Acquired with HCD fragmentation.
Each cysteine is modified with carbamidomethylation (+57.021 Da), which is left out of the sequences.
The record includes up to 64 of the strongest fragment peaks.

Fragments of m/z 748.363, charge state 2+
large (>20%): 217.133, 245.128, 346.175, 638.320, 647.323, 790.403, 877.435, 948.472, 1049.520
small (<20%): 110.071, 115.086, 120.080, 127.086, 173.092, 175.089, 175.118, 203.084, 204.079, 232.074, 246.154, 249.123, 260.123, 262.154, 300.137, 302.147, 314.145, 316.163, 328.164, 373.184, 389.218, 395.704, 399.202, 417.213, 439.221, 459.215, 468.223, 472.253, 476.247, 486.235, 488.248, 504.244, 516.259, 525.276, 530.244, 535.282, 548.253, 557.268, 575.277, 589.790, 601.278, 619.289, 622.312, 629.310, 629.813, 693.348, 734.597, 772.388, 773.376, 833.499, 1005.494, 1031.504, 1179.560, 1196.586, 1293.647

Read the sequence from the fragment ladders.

The neutral mass of the precursor (m/z 748.363, 2+) is 1494.711 Da.

Start at 19.018 (water plus a proton) and follow the y series from the C-terminus:
y1 175.118: +156.100 = R
y2 246.154: +71.036 = A
y 535.282: +289.128 = an open gap
y 622.312: +87.030 = S
y 693.348: +71.036 = A
y 790.403: +97.055 = P
y 877.435: +87.032 = S
y 948.472: +71.037 = A
y 1049.520: +101.048 = T
y 1196.586: +147.066 = F
y 1293.647: +97.061 = P
End of the y ladder to MH+: 202.07 = a gap that may be A + M, or D + S (this step gives no order)

b ladder, read from the N-terminal end, beginning with a proton (1.007):
b2 203.084: +202.077 = a gap that may be A + M, or D + S, or T + T (this step gives no order)
b3 300.137: +97.053 = P
b5 548.253: +248.116 = a gap that may be F + T (this step gives no order)
b6 619.289: +71.036 = A

Together the steps give [202.077]PFTASPAS[289.128]AR, with each open stretch written as its mass.

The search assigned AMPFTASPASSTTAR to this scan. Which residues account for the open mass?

202.077 Da is AM, whose residues add up to 202.078.
289.128 Da is STT, whose residues add up to 289.127.
Calculated mass 1494.714 Da; observed 1494.711 Da.

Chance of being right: 0.99
Labelled peaks: y1 (175.118), y2 (246.154), y5 (535.282), y6 (622.312), y7 (693.348), y8 (790.403), y8^2 (395.704), y9 (877.435), y9^2 (439.221), y10 (948.472), y11 (1049.520), y12 (1196.586), y13 (1293.647), y13^2 (647.323), b2 (203.084), b3 (300.137), b5 (548.253), b6 (619.289), y8-H2O (772.388), y8-NH3 (773.376), y11-H2O (1031.504), y11-H2O^2 (516.259), y12-NH3 (1179.560), y12-H2O^2 (589.790), y13-H2O^2 (638.320), b5-H2O (530.244), b6-H2O (601.278), a2 (175.089), int TA (173.092), int PF-CO (217.133), int PF (245.128), int FT (249.123), int TAS (260.123), int PFT-H2O (328.164), int PFT (346.175), int PFTA (417.213), int PFTAS (504.244), F immonium (120.080)